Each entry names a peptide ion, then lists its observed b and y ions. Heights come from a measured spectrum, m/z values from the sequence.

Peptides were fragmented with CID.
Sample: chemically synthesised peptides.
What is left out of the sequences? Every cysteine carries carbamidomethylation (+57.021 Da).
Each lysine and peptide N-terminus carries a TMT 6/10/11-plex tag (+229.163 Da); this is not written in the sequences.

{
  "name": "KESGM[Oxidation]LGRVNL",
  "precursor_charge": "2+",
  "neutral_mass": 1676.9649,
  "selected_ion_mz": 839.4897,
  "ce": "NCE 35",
  "peaks": [[501.314, 3, "y4"], [558.336, 12, "y5"], [587.428, 35, "b1"], [589.336, 6, "b7++"], [667.387, 18, "b8++"], [671.420, 21, "y6"], [716.471, 100, "b2"], [773.942, 29, "b10++"], [818.455, 9, "y7"], [860.524, 6, "b4"], [875.477, 6, "y8"], [962.509, 44, "y9"], [1007.560, 6, "b5"], [1091.551, 18, "y10"], [1120.644, 6, "b6"]]
}

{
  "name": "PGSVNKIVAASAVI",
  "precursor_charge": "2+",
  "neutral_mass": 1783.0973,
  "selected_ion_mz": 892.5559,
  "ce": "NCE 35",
  "peaks": [[471.276, 1, "b3"], [570.345, 1, "b4"], [577.869, 9, "b7++"], [627.403, 20, "b8++"], [662.921, 26, "b9++"], [684.388, 3, "b5"], [698.440, 33, "b10++"], [741.956, 42, "b11++"], [743.466, 1, "y8"], [777.474, 44, "b12++"], [827.009, 100, "b13++"], [1041.646, 1, "b6"], [1154.730, 2, "b7"], [1214.767, 1, "y10"], [1253.798, 3, "b8"], [1324.835, 2, "b9"], [1395.872, 1, "b10"]]
}

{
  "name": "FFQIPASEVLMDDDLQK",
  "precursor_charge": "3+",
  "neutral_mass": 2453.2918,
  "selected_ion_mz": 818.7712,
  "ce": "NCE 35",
  "peaks": [[366.726, 7, "y4++"], [376.276, 49, "y1"], [377.239, 16, "b1"], [504.334, 49, "y2"], [524.307, 4, "b2"], [547.273, 4, "y7++"], [603.815, 7, "y8++"], [617.418, 13, "y3"], [652.366, 9, "b3"], [653.350, 4, "y9++"], [717.871, 8, "y10++"], [732.445, 16, "y4"], [761.387, 4, "y11++"], [765.450, 100, "b4"], [796.906, 24, "y12++"], [845.432, 8, "y13++"], [847.472, 13, "y5"], [862.502, 4, "b5"], [933.540, 9, "b6"], [962.499, 33, "y6"], [966.003, 1, "y15++"], [1020.572, 4, "b7"], [1093.540, 20, "y7"], [1149.614, 15, "b8"], [1206.624, 7, "y8"], [1248.683, 17, "b9"], [1361.767, 11, "b10"], [1492.807, 5, "b11"]]
}

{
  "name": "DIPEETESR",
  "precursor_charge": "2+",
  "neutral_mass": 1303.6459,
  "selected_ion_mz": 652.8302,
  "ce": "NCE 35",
  "peaks": [[262.151, 68, "y2"], [311.146, 1, "y5++"], [345.197, 98, "b1"], [375.667, 2, "y6++"], [391.194, 5, "y3"], [424.193, 3, "y7++"], [458.281, 79, "b2"], [480.735, 3, "y8++"], [492.241, 52, "y4"], [555.334, 14, "b3"], [621.284, 94, "y5"], [684.377, 45, "b4"], [750.326, 10, "y6"], [813.419, 57, "b5"], [847.379, 100, "y7"], [914.467, 18, "b6"], [960.463, 56, "y8"], [1043.509, 86, "b7"], [1130.542, 13, "b8"]]
}

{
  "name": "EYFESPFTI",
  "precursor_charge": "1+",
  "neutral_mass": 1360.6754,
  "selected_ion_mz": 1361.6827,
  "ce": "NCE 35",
  "peaks": [[477.271, 1, "y4"], [522.276, 15, "b2"], [669.345, 24, "b3"], [798.387, 73, "b4"], [885.419, 100, "b5"], [982.472, 3, "b6"], [1003.477, 3, "y8"], [1129.540, 32, "b7"], [1230.588, 44, "b8"]]
}

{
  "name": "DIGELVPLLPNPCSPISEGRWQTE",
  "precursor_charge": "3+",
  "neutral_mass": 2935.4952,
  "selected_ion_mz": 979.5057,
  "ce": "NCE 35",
  "peaks": [[345.197, 3, "b1"], [458.281, 1, "b2"], [563.246, 1, "y4"], [644.345, 4, "b4"], [645.310, 2, "y11++"], [719.347, 1, "y5"], [757.429, 8, "b5"], [773.851, 13, "y13++"], [776.369, 6, "y6"], [830.873, 1, "y14++"], [856.498, 75, "b6"], [879.399, 61, "y15++"], [905.411, 10, "y7"], [935.941, 12, "y16++"], [953.551, 3, "b7"], [992.443, 21, "y8"], [1041.010, 100, "y18++"], [1066.635, 15, "b8"], [1090.544, 7, "y19++"], [1179.719, 39, "b9"], [1187.635, 14, "b20++"], [1202.580, 3, "y10"], [1240.118, 1, "y22++"], [1280.675, 10, "b21++"], [1289.612, 3, "y11"], [1296.660, 1, "y23++"], [1344.704, 17, "b22++"], [1390.814, 10, "b11"], [1546.695, 4, "y13"], [1757.791, 8, "y15"]]
}

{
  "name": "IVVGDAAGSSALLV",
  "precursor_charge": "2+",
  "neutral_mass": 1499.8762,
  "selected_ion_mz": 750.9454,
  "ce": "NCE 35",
  "peaks": [[343.254, 50, "b1"], [442.323, 25, "b2"], [541.391, 50, "b3"], [713.440, 50, "b5"], [717.414, 25, "y8"], [784.477, 50, "b6"], [855.514, 100, "b7"], [912.535, 25, "b8"], [999.567, 50, "b9"], [1157.636, 100, "b11"], [1158.636, 50, "y13"], [1270.720, 50, "b12"]]
}

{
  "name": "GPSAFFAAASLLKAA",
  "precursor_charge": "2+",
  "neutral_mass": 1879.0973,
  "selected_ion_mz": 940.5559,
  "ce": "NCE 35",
  "peaks": [[287.192, 2, "b1"], [471.276, 7, "b3"], [518.350, 10, "y3"], [542.314, 11, "b4"], [631.434, 9, "y4"], [689.382, 16, "b5"], [744.518, 7, "y5"], [797.464, 3, "y14++"], [831.550, 15, "y6"], [836.450, 16, "b6"], [860.514, 100, "b13++"], [896.032, 38, "b14++"], [902.587, 15, "y7"], [907.488, 19, "b7"], [973.624, 15, "y8"], [978.525, 15, "b8"], [1044.661, 18, "y9"], [1049.562, 11, "b9"], [1136.594, 8, "b10"], [1191.730, 16, "y10"], [1249.678, 9, "b11"], [1338.798, 11, "y11"], [1362.762, 10, "b12"], [1409.835, 3, "y12"], [1593.920, 6, "y14"]]
}

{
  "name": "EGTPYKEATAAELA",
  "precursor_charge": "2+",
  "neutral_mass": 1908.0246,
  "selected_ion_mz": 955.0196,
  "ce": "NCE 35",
  "peaks": [[359.213, 3, "b1"], [416.234, 2, "b2"], [517.282, 5, "b3"], [632.353, 8, "b7++"], [667.871, 6, "b8++"], [696.882, 6, "y11++"], [718.395, 14, "b9++"], [747.406, 1, "y12++"], [753.914, 25, "b10++"], [775.383, 4, "y8"], [777.398, 2, "b5"], [789.432, 33, "b11++"], [853.954, 100, "b12++"], [910.496, 57, "b13++"], [1134.656, 2, "b6"], [1263.698, 2, "b7"], [1334.736, 2, "b8"], [1392.757, 5, "y11"], [1435.783, 1, "b9"], [1550.826, 3, "y13"]]
}

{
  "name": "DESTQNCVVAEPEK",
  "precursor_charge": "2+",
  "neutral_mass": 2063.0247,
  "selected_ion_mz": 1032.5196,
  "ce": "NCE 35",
  "peaks": [[345.197, 5, "b1"], [376.276, 19, "y1"], [474.240, 9, "b2"], [505.318, 3, "y2"], [561.272, 6, "b3"], [602.371, 100, "y3"], [662.319, 5, "b4"], [731.414, 18, "y4"], [790.378, 12, "b5"], [802.451, 40, "y5"], [901.519, 25, "y6"], [904.421, 12, "b6"], [1000.588, 11, "y7"], [1064.452, 13, "b7"], [1160.618, 8, "y8"], [1163.520, 27, "b8"], [1262.588, 41, "b9"], [1274.661, 10, "y9"], [1333.625, 26, "b10"], [1402.720, 3, "y10"], [1462.668, 62, "b11"], [1503.767, 3, "y11"], [1590.799, 5, "y12"], [1688.764, 5, "b13"], [1719.842, 4, "y13"]]
}